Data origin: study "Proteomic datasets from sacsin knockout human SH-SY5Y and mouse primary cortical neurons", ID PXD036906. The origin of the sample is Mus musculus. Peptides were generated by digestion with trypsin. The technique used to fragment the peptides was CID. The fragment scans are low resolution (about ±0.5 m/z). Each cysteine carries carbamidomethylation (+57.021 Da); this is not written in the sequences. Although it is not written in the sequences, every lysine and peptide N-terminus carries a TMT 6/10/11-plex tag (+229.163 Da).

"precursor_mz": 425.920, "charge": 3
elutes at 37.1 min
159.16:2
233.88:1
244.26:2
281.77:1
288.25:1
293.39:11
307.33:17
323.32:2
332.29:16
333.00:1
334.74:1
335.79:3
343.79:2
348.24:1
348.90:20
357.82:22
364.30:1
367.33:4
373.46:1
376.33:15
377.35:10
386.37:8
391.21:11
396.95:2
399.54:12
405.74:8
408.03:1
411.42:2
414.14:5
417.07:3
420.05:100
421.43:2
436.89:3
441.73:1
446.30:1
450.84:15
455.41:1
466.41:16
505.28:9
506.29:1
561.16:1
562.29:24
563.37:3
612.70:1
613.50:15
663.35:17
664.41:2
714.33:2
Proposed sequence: HVFTGEK [almost certain, 99%]
Elemental formula: C53[13C]8H96N12[15N]2O15
Calculated monoisotopic mass: 1274.7389 Da
Intensity explained: 78%
Bonds covered: 6 of 6
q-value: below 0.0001
Stretches of unproven order: none
Identified fragments: 307.33 b3++, 332.29 y4++, 348.90 b4-H2O++, 357.82 b4++, 367.33 b1+, 376.33 y1+, 386.37 b5++, 405.74 y5++, 420.05 p-H2O+++, 450.84 b6++, 466.41 b2+, 505.28 y2+, 506.29 y2+ 13C, 562.29 y3+, 563.37 y3+ 13C, 613.50 b3+, 663.35 y4+, 664.41 y4+ 13C, 714.33 b4+